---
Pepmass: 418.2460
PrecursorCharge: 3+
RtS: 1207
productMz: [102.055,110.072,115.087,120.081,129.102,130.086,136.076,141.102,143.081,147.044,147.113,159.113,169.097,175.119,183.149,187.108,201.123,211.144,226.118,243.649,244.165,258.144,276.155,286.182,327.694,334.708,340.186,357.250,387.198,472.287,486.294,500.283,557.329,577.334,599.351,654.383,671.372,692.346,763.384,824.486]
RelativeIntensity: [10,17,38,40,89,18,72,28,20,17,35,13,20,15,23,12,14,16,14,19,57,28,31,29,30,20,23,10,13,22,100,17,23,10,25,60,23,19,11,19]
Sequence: VSNKGLPAPIEK
ID confidence: 99%
Modified residues: none | Calculated mass: 1251.7187 Da | Precursor mass error: -2.0 ppm | Backbone bonds with an ion: 8 of 11 | Protein: Immunoglobulin heavy constant gamma 2 (IGHG2, P01859) | Residues: 202-213 | Protein's organism: Homo sapiens | Precursor neutral mass: 1251.716 Da | Order taken from the database: N3-K4, G5-L6, P9-I10
Fragment ions: y1 (147.113), y2 (276.155), y4 (486.294), y4 2+ (243.649), y5 (557.329), y6 (654.383), y6 2+ (327.694), y8 (824.486), y11 2+ (577.334), b2 (187.108), b6 (599.351), y1-H2O (129.102), y1-NH3 (130.086), y2-H2O (258.144), b2-H2O (169.097), a2 (159.113), internal-LP-CO (183.149), internal-LP (211.144), internal-PIE (340.186), internal-SNKG (387.198), Imm-E (102.055)

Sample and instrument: The study covers Homo sapiens and Mycobacterium tuberculosis H37Rv. Conditions of this sample: material: exhaled breath condensate; extract: total protein, trypsin digest. The protease here was trypsin. Acquisition instrument: Q Exactive HF-X.